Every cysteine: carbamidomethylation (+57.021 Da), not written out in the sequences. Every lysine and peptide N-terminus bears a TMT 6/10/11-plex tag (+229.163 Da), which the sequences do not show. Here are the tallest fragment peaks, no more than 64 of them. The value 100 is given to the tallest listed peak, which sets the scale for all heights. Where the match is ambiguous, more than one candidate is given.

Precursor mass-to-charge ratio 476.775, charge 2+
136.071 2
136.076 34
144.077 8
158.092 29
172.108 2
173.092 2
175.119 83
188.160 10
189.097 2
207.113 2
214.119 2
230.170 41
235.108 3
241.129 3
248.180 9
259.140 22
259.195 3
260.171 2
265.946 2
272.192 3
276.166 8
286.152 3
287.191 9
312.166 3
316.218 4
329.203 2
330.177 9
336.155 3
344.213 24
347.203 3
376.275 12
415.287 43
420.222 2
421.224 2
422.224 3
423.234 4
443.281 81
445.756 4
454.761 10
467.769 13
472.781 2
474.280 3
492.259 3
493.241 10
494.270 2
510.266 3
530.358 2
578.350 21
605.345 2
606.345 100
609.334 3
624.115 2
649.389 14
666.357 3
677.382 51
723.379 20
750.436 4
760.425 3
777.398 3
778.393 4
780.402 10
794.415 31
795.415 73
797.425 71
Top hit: GGVYATR - 0.99
PTMs: only the fixed ones; Elemental formula: C39[13C]4H70N11[15N]O12; Explained intensity: 66%; Species: Homo sapiens; Neutral mass: 951.535 Da; Order not fixed by the main ion series: none
Ion assignments: 136.076 is Imm-Y; 158.092 is y1-NH3+; 173.092 is int AT; 175.119 is y1+; 207.113 is int YA-CO; 230.170 is intact tag; 235.108 is int YA; 259.140 is y2-NH3+; 259.195 is a1+; 276.166 is y2+; 287.191 is b1+; 316.218 is a2+; 330.177 is y3-NH3+; 336.155 is int YAT; 344.213 is b2+; 347.203 is y3+; 415.287 is a3+; 443.281 is b3+; 467.769 is parent-H2O++; 492.259 is y4-H2O+; 493.241 is y4-NH3+; 510.266 is y4+; 578.350 is a4+; 606.345 is b4+; 609.334 is y5+; 649.389 is a5+; 666.357 is y6+; 677.382 is b5+; 760.425 is b6-H2O+

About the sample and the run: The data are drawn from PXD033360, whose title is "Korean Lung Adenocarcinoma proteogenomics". Sampled organism(s): Homo sapiens. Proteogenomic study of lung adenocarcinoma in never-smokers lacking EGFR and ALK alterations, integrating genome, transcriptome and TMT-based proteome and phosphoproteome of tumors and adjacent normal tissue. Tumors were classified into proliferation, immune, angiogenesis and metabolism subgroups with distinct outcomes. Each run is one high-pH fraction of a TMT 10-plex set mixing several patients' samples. Experimental condition: material: lung tissue; clinical group: never-smoker lung adenocarcinoma without EGFR or ALK alteration; extract: tryptic peptides, high-pH reversed-phase fraction, global proteome; fraction: 12. Proteolysis: trypsin. MS/MS on Q Exactive, fragmentation by HCD.